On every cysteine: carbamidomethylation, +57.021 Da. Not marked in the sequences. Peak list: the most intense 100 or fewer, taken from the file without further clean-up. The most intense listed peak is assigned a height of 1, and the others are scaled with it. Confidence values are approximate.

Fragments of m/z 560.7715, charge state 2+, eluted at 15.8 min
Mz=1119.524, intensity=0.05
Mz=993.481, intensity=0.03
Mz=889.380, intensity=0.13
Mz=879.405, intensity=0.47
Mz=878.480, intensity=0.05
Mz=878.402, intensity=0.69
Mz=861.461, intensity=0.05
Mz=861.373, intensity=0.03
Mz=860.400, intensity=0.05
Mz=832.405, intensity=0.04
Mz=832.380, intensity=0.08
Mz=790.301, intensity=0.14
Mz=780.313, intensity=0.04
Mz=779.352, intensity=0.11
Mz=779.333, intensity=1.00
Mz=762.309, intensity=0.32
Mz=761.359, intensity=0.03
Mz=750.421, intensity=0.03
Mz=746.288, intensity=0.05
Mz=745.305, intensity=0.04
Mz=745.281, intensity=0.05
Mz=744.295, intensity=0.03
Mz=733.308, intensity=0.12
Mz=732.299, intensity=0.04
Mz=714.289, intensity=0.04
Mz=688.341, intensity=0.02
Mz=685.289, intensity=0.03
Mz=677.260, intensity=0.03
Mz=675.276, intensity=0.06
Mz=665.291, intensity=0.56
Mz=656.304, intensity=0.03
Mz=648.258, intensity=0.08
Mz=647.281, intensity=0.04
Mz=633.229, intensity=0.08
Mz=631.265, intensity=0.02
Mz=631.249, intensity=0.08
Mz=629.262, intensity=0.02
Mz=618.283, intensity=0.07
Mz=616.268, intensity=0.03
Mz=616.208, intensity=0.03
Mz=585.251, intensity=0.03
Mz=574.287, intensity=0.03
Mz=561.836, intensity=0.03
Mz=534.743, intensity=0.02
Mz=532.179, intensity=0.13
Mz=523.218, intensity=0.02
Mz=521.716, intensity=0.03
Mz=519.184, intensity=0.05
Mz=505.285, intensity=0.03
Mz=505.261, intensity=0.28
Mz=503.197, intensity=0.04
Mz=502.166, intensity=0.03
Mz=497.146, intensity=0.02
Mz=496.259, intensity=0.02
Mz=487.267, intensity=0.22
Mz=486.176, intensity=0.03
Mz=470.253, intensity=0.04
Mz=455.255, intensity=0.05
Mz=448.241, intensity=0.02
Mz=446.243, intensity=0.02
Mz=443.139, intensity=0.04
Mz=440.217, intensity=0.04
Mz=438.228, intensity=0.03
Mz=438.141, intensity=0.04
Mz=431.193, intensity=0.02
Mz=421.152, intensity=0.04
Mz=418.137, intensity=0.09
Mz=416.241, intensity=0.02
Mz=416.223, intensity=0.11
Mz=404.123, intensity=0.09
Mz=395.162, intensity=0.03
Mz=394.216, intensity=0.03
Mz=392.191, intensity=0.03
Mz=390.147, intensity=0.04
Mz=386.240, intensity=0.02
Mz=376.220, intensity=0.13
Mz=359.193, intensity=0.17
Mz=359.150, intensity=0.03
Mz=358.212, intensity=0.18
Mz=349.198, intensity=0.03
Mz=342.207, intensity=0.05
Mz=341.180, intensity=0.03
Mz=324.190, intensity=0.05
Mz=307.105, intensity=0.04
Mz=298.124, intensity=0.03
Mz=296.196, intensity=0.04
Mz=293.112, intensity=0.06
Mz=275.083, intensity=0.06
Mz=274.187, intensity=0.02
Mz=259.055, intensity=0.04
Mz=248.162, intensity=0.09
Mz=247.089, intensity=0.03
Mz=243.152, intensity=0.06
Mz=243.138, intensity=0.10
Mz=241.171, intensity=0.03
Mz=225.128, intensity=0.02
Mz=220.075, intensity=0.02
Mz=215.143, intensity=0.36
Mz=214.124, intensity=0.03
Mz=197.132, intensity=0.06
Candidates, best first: {"ELVNCEQTK": "99%"}
Mods: only the fixed ones; Chemical formula: C45H77N13O18S; Theoretical neutral mass: 1119.5230 Da; Error: +4.8 ppm; Share of listed intensity explained: 60%; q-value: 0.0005; Neutral mass: 1119.528 Da
Peak assignments: 215.143 [a2+] | 225.128 [b2-H2O+] | 243.138 [b2+] | 248.162 [y2+] | 324.190 [b3-H2O+] | 342.207 [b3+] | 358.212 [y3-H2O+] | 359.193 [y3-NH3+] | 376.220 [y3+] | 404.123 [internal NCE] | 418.137 [internal CEQ] | 431.193 [y7-NH3++] | 438.228 [b4-H2O+] | 505.261 [y4+] | 519.184 [internal CEQT] | 532.179 [internal NCEQ] | 616.268 [b5+] | 647.281 [y5-H2O+] | 648.258 [y5-NH3+] | 665.291 [y5+] | 745.305 [b6+] | 762.309 [y6-NH3+] | 779.333 [y6+] | 860.400 [y7-H2O+] | 861.373 [y7-NH3+] | 878.402 [y7+] | 879.405 [y7+ M+1]

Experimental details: Sample conditions: extract: PBS wash with protease inhibitors. Proteins were digested with trypsin. The experiment used timsTOF Pro as its mass spectrometer.